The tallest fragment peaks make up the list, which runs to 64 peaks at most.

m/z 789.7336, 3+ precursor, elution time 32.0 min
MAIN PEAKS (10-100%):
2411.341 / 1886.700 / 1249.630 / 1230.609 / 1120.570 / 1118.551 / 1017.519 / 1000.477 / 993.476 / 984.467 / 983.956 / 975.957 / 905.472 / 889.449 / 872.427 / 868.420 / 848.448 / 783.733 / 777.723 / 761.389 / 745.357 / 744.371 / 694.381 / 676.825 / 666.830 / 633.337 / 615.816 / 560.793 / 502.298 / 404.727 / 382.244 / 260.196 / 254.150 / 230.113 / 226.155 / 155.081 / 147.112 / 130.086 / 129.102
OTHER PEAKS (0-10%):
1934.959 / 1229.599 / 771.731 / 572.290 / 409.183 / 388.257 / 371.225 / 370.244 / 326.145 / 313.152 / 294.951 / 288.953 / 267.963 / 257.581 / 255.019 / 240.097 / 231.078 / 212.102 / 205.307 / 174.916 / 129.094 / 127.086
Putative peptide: GPVKPTGGPGGGGTQTQQQMNQLK as its M+1 isotope
Match confidence: probable
Theoretical neutral mass: 2365.1808 Da | Share of listed intensity explained: 81% | Bonds covered: 16 of 23 | Order not shown by the fragments: G1-P2, P5-G8, P9-G10, G12-T14
Fragment annotation: a2 = 127.086, y1-18 = 129.102, y1-17 = 130.086, y1 = 147.112, b2 = 155.081, int GGP = 212.102, a3 = 226.155, int TQ = 230.113, b3 = 254.150, y2 = 260.196, int PTGG = 313.152, int PGGGG = 326.145, y3-18 = 370.244, y3-17 = 371.225, b4 = 382.244, y3 = 388.257, y4 = 502.298, b14^2 = 560.793, b15-18^2 = 615.816, y5 = 633.337, b16-17^2 = 666.830, b8 = 694.381, y6-17 = 744.371, y6 = 761.389, prec-17^3 = 783.733, b10 = 848.448, y7-17 = 872.427, y7 = 889.449, b11 = 905.472, y20-18^2 = 983.956, y20-17^2 = 984.467, y8-17 = 1000.477, y8 = 1017.519, y9 = 1118.551, b14 = 1120.570, y10-17 = 1229.599, b15-18 = 1230.609

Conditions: The analysed material came from Homo sapiens. The enzyme used for digestion was trypsin. Precursor fragmentation: HCD.